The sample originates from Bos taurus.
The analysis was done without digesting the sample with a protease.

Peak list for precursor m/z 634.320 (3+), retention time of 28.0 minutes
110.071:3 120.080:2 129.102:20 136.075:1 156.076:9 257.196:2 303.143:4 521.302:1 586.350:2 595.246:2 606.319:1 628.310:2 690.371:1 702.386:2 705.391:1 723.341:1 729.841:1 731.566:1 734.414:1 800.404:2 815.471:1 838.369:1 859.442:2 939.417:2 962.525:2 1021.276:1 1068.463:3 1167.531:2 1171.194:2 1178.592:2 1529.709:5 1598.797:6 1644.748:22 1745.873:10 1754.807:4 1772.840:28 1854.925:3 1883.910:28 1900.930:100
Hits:
#1 KKDAYKVETDKYEFH	0.99
Modified residues: none
Formula: C87H129N21O27
Protein match: Cation-independent mannose-6-phosphate receptor (IGF2R, P08169)
Species: Bos taurus
Order taken from the database: Y12-E13
Assignments:
ion	m/z
Imm-H	110.071
Imm-F	120.080
b2^2+	129.102
Imm-Y	136.075
y1	156.076
b2	257.196
y2	303.143
y4	595.246
b5	606.319
p-H2O^3+	628.310
y5	723.341
y11^2+	729.841
b6	734.414
b7-H2O	815.471
y6	838.369
y7	939.417
b8	962.525
y8	1068.463
y9	1167.531
b10	1178.592
y12	1529.709
b13	1598.797
y13	1644.748
b14	1745.873
y14-H2O	1754.807
y14	1772.840
p	1900.930